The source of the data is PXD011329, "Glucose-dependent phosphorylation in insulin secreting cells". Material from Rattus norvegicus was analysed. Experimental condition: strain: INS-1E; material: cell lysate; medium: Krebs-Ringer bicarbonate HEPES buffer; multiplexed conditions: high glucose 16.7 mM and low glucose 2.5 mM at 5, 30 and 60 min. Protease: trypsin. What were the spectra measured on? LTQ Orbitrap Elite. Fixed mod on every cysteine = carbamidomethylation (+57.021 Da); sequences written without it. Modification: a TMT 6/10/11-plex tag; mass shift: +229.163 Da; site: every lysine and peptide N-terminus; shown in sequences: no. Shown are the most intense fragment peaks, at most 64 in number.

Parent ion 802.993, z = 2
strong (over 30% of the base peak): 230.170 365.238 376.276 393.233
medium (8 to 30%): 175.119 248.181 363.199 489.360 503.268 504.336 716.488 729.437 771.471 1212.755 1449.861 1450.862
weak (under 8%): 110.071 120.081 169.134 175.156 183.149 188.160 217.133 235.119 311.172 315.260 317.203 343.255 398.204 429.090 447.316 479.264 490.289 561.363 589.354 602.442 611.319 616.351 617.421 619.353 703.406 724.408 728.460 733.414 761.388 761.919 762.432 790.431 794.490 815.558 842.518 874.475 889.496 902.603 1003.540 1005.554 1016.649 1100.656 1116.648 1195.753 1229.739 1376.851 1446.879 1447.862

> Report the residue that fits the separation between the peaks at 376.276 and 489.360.
The gap amounts to 113.084; the matching residue is leucine or isoleucine (L/I) at residue mass 113.084.

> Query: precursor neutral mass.
Evaluating 2 × (m/z − 1.00728) gives 1603.971 Da.

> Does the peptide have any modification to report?
None to report.

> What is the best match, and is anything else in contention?
YPVNSVNILK [99%]

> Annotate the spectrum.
{"230.170": "cleaved tag", "311.172": "int PVN", "365.238": "a1", "376.276": "y1", "393.233": "b1", "398.204": "int PVNS", "489.360": "y2", "490.289": "b2", "561.363": "a3", "589.354": "b3", "602.442": "y3", "611.319": "int PVNSVN", "703.406": "b4", "716.488": "y4", "762.432": "a5", "790.431": "b5", "794.490": "precursor-NH3^2", "815.558": "y5", "889.496": "b6", "902.603": "y6", "1003.540": "b7", "1212.755": "y9"}

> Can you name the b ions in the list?
b1, b2, b3, b4, b5, b6 and b7.

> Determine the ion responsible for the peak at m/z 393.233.
m/z 393.233 is assigned as b1, that is, the first residue (Y), charge 1+.

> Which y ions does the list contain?
y1, y2, y3, y4, y5, y6 and y9.

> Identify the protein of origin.
T-complex protein 1 subunit alpha (Tcp1, P28480), residues 190 to 199.